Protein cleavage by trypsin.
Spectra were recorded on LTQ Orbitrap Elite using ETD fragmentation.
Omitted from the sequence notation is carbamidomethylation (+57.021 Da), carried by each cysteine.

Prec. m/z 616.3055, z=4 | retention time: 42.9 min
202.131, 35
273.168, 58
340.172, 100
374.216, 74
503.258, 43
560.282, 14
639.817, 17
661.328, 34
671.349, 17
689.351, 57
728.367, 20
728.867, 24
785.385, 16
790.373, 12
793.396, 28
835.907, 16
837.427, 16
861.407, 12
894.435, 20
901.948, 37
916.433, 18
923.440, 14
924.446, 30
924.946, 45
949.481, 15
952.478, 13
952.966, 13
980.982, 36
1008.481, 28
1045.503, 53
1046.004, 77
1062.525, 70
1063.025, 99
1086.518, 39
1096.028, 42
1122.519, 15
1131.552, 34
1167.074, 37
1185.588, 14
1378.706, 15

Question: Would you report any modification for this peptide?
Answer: None to report.

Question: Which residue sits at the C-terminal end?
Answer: That is lysine (K).

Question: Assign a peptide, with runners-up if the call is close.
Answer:
  NAHEPQVTGGNRVQPAETGETAAK [0.99]

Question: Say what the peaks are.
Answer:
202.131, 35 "z2"
273.168, 58 "z3"
340.172, 100 "c3"
374.216, 74 "z4"
503.258, 43 "z5"
560.282, 14 "z6"
639.817, 17 "c12++"
661.328, 34 "z7"
671.349, 17 "z13++"
689.351, 57 "c13++"
728.367, 20 "z14++"
728.867, 24 "z14++ isotope"
785.385, 16 "z16++"
790.373, 12 "z8"
793.396, 28 "c7"
835.907, 16 "z17++"
837.427, 16 "c16++"
861.407, 12 "z9"
894.435, 20 "c8"
901.948, 37 "c17++"
916.433, 18 "unassigned"
923.440, 14 "unassigned"
924.446, 30 "unassigned"
924.946, 45 "unassigned"
949.481, 15 "z19++"
952.478, 13 "c18++"
952.966, 13 "unassigned"
980.982, 36 "c19++"
1008.481, 28 "c10"
1045.503, 53 "c20++"
1046.004, 77 "c20++ isotope"
1062.525, 70 "z21++"
1063.025, 99 "z21++ isotope"
1086.518, 39 "z11"
1096.028, 42 "c21++"
1122.519, 15 "c11"
1131.552, 34 "c22++"
1167.074, 37 "c23++"
1185.588, 14 "z12"
1378.706, 15 "unassigned"

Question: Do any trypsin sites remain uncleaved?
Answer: 1 (after R12).